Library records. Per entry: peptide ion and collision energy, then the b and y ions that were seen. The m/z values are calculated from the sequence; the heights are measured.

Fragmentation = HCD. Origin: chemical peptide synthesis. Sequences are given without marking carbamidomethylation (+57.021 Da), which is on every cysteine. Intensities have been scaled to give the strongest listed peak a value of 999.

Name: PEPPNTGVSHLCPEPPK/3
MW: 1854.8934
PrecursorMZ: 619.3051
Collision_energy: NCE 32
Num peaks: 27
147.113 43 y1
227.103 461 b2
244.166 194 y2
324.155 99 b3
341.218 920 y3
420.718 13 y7 2+
421.208 15 b4
489.247 20 y8 2+
532.763 115 y9 2+
567.314 159 y5
610.808 45 y11 2+
636.299 41 b6
645.301 504 b12 2+
661.332 42 y12 2+
693.320 15 b7
693.827 123 b13 2+
718.354 96 y13 2+
727.344 167 y6
766.880 461 y14 2+
815.406 999 y15 2+
840.428 115 y7
977.487 45 y8
1064.519 116 y9
1220.609 39 y11
1289.594 213 b12
1321.657 20 y12
1532.753 13 y14

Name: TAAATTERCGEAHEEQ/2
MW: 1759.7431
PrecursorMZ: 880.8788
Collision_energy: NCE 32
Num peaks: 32
147.076 167 y1
173.092 192 b2
244.129 311 b3
276.119 18 y2
315.166 107 b4
405.162 44 y3
416.214 19 b5
542.221 320 y4
558.230 21 y9 2+
574.754 27 b11 2+
610.272 22 b12 2+
613.258 203 y5
678.802 683 b13 2+
723.799 55 y12 2+
743.323 999 b14 2+
759.318 149 y13 2+
794.836 217 y14 2+
799.322 108 y7
802.405 72 b8
807.844 935 b15 2+
830.355 52 y15 2+
959.352 25 y8
962.436 60 b9
1019.457 59 b10
1115.453 100 y9
1148.500 420 b11
1219.537 676 b12
1244.496 61 y10
1345.544 94 y11
1356.596 159 b13
1485.639 50 b14
1517.629 25 y13

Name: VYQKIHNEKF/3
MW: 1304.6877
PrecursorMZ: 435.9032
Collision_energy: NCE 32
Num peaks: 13
166.086 827 y1
263.139 182 b2
294.181 655 y2
337.666 122 y5 2+
391.198 233 b3
423.224 153 y3
458.256 253 y7 2+
522.285 271 y8 2+
537.267 488 y4
603.817 740 y9 2+
674.326 999 y5
787.410 587 y6
915.505 839 y7

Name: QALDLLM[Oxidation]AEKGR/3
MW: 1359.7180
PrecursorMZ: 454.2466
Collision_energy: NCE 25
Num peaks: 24
175.119 8 y1
180.621 14 y3 2+
200.103 53 b2
232.140 31 y2
245.143 6 y4 2+
280.661 42 y5 2+
313.187 17 b3
354.179 172 y6 2+
360.235 61 y3
410.721 435 y7 2+
428.214 5 b4
467.263 488 y8 2+
489.278 63 y4
524.776 999 y9 2+
541.298 9 b5
560.315 161 y5
581.318 432 y10 2+
593.810 2 b11 2+
616.837 105 y11 2+
654.382 6 b6
707.350 108 y6
820.435 24 y7
933.519 3 y8
1048.546 3 y9

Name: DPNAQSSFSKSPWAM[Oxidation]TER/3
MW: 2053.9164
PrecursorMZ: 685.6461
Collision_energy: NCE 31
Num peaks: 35
175.119 218 y1
213.087 398 b2
304.162 46 y2
327.130 552 b3
398.167 692 b4
405.209 98 y3
453.711 734 y7 2+
497.227 188 y8 2+
526.226 199 b5
552.245 192 y4
561.274 120 y9 2+
575.262 43 b11 2+
604.790 172 y10 2+
613.258 79 b6
623.282 426 y5
678.324 155 y11 2+
700.290 38 b7
721.840 264 y12 2+
752.347 43 b14 2+
765.356 748 y13 2+
809.361 260 y6
829.386 527 y14 2+
864.904 467 y15 2+
906.414 999 y7
921.926 344 y16 2+
934.390 62 b9
970.452 22 y17 2+
993.446 514 y8
1062.485 22 b10
1121.541 79 y9
1149.517 53 b11
1208.573 97 y10
1355.641 28 y11
1442.673 17 y12
1529.705 24 y13

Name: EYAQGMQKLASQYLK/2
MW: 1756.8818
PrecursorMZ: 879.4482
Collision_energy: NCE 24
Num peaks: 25
147.113 271 y1
260.197 264 y2
293.113 95 b2
423.260 292 y3
492.209 84 b4
633.847 90 y11 2+
638.351 374 y5
668.322 181 b12 2+
697.877 528 y12 2+
709.388 422 y6
733.395 999 y13 2+
749.853 358 b13 2+
806.395 180 b14 2+
808.329 81 b7
814.927 406 y14 2+
822.472 338 y7
950.567 251 y8
1049.508 108 b9
1078.625 450 y9
1120.546 311 b10
1207.578 95 b11
1209.666 108 y10
1266.688 454 y11
1335.636 97 b12
1394.746 79 y12

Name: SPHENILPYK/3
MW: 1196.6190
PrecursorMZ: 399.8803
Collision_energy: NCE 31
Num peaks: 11
147.113 423 y1
185.092 73 b2
204.118 88 y3 2+
310.176 434 y2
322.151 58 b3
407.229 999 y3
451.194 48 b4
507.274 55 y8 2+
520.313 147 y4
565.237 454 b5
678.321 514 b6

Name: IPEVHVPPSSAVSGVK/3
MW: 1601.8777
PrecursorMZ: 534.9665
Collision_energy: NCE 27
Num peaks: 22
147.113 30 y1
211.144 10 b2
288.661 22 b5 2+
324.190 18 y7 2+
338.195 26 b6 2+
386.721 51 b7 2+
390.235 19 y4
416.232 63 y9 2+
464.759 999 y10 2+
489.303 22 y5
560.340 17 y6
576.314 104 b5
582.822 22 y12 2+
632.356 21 y13 2+
647.372 73 y7
675.382 215 b6
696.878 42 y14 2+
734.404 45 y8
745.404 465 y15 2+
831.457 148 y9
928.510 313 y10
1027.578 21 y11

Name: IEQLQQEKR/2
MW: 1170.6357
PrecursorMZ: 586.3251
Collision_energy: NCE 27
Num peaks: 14
175.119 325 y1
243.134 464 b2
303.214 498 y2
371.193 616 b3
432.257 167 y3
465.262 999 y7 2+
484.277 164 b4
529.783 939 y8 2+
560.315 402 y4
688.374 714 y5
801.458 697 y6
869.436 117 b7
929.516 758 y7
1058.559 225 y8

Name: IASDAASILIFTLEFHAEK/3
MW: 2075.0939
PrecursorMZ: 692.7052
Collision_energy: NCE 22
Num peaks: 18
185.128 216 b2
272.160 17 b3
347.193 10 y3
458.225 14 b5
631.320 34 y5
729.378 12 b8
730.911 11 y12 2+
760.362 17 y6
774.427 64 y13 2+
809.946 97 y14 2+
845.464 55 y15 2+
873.446 11 y7
902.978 83 y16 2+
946.494 999 y17 2+
974.494 37 y8
982.012 342 y18 2+
1121.563 56 y9
1234.647 29 y10

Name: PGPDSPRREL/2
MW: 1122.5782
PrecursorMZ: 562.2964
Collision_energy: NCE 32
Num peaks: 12
132.102 24 y1
155.081 118 b2
367.161 344 b4
379.219 999 y6 2+
417.246 28 y3
432.228 134 b8 2+
485.259 166 y8 2+
496.749 211 b9 2+
513.770 262 y9 2+
670.399 50 y5
757.432 220 y6
1026.533 48 y9